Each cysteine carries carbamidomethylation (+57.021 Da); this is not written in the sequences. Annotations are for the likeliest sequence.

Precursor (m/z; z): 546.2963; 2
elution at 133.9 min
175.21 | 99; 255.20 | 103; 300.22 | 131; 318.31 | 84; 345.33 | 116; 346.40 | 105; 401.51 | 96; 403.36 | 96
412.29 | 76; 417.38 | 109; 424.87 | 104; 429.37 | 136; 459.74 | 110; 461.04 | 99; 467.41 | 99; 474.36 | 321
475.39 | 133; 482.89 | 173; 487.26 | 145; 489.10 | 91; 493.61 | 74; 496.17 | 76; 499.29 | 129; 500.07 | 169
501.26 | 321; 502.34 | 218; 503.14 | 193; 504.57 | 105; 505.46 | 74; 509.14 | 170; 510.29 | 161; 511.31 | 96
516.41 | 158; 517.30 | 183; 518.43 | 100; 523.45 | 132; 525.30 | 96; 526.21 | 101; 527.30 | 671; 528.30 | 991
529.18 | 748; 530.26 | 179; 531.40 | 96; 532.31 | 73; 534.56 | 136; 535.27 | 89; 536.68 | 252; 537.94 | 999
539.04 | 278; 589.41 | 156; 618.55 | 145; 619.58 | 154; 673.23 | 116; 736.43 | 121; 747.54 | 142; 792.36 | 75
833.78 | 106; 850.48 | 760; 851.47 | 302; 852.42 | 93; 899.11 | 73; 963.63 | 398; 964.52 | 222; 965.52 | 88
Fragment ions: 175.21 y1 | 345.33 y3 | 474.36 y4 | 589.41 y5 | 736.43 y6 | 850.48 y7 | 963.63 y8 | 618.55 b5 | 747.54 b6 | 475.39 y4 M+1 | 851.47 y7 M+1 | 964.52 y8 M+1
Ranking:
  KINFDELGR, very high, 99%
Theoretical neutral mass: 1090.5771 Da
Error: +0.9 ppm
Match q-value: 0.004
Protein: VWFD domain-containing protein (A0A516EZ38)
Residues: 36-44
Organism: Amphora coffeiformis
Precursor neutral mass: 1090.578 Da
Order taken from the database: L7-G8

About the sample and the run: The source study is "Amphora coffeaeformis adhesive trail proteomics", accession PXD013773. Organism of origin: Amphora coffeiformis. Recorded for this sample: material: adhesive trail material. Proteolysis: trypsin. Acquired with CID fragmentation. MS2 resolution: low (0.5 m/z tolerance).